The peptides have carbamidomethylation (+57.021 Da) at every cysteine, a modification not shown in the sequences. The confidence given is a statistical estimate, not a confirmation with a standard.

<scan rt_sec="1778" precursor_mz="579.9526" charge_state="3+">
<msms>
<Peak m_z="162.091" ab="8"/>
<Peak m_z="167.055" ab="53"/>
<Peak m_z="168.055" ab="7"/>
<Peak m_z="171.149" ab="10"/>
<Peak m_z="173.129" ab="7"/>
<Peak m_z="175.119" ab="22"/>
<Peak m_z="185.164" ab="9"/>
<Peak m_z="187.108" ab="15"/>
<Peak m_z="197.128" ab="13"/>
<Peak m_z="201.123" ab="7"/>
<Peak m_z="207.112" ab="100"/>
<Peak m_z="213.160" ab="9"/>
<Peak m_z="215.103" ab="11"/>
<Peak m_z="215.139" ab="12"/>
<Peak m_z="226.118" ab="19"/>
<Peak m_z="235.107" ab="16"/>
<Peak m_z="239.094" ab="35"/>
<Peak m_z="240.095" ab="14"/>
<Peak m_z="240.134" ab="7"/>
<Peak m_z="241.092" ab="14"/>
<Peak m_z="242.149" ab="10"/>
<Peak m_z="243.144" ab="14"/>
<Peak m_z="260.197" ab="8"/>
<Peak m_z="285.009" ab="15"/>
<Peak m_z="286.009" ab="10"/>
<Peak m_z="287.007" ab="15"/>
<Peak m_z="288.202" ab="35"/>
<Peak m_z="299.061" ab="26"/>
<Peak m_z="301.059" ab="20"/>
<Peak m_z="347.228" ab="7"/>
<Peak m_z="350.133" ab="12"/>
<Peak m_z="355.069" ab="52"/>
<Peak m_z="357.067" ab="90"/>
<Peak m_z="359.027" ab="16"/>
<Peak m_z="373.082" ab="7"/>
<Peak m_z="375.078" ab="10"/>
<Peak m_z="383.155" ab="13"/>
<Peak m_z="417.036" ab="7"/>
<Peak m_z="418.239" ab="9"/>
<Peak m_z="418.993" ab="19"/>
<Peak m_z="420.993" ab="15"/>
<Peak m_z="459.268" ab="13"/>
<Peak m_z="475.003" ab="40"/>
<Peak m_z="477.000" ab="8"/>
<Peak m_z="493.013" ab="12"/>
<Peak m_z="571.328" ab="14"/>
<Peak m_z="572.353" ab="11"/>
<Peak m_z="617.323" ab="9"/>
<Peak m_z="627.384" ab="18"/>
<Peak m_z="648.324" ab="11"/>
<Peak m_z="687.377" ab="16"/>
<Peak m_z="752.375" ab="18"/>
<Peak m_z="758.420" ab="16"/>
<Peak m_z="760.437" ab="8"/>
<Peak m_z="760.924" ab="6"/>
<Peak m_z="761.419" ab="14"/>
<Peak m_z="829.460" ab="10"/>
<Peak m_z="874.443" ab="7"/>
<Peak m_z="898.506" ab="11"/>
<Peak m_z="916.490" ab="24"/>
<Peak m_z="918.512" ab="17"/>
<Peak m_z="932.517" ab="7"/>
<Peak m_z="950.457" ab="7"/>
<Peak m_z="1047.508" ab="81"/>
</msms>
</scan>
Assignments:
* 175.119 = y1
* 207.112 = a2
* 235.107 = b2
* 288.202 = y2
* 350.133 = b3
* 617.323 = y5
* 752.375 = y13 2+
* 950.457 = y8
* 1047.508 = y9
Possible sequences:
1. SFDVNKPGFEVDDIR	99%
Formula: C77H116N20O26
Error: -0.6 ppm
Explained intensity: 26%
Cleavages seen: 7 of 14
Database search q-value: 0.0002
Neutral mass: 1736.836 Da
Further peaks fit a co-eluting peptide: AAVSAMPELLR [z=2] - b3 242.149, y5 627.384, y6 758.420, y7 829.460, y8 916.490

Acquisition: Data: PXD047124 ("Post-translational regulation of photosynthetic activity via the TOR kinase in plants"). Sampled organism(s): Nicotiana benthamiana. Conditions of this sample: material: leaf; treatment: biotin labelling; time: 30 min; extract: streptavidin enrichment of biotinylated proteins. Protease used: trypsin. Mass spectrometer Q Exactive, fragmentation HCD.